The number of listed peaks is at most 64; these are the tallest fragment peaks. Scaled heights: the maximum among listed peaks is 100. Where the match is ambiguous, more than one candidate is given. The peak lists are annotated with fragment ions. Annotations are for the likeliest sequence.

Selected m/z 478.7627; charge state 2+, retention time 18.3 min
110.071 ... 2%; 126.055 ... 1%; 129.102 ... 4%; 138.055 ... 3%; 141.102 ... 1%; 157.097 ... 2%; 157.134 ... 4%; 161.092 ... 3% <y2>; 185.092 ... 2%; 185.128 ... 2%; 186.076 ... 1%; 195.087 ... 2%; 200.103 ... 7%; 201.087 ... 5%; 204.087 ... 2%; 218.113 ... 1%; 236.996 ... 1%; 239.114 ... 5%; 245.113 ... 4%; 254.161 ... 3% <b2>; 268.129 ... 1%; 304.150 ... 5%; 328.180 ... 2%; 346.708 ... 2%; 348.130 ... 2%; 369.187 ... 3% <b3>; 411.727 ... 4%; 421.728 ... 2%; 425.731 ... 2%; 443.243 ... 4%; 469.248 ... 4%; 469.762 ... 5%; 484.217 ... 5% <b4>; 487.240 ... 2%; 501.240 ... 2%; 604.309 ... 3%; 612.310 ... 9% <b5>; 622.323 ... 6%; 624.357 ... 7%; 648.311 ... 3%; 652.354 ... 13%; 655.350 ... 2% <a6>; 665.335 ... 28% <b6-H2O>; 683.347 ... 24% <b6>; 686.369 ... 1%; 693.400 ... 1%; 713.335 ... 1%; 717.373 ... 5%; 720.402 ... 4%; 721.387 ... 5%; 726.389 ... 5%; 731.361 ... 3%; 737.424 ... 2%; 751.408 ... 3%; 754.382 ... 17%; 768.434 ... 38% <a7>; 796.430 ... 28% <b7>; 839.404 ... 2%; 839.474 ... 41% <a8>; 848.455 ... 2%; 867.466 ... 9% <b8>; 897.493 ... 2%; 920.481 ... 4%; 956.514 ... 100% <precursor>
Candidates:
- RPDDKAIAA | confident, 99%
PTMs: none
Bonds covered: 7 of 8
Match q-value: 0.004
Protein match: Chromodomain-helicase-DNA-binding protein 8 (CHD8, Q9HCK8)
Protein's organism: Homo sapiens
Neutral mass: 955.511 Da

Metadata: The biological source of the sample is Homo sapiens. Experimental condition: material: primary tumor tissue (colon); clinical group: colorectal adenocarcinoma; extract: HLA class I peptides (W6/32 immunoprecipitation). Enzyme: none (no digestion step). Spectra from Orbitrap Ascend.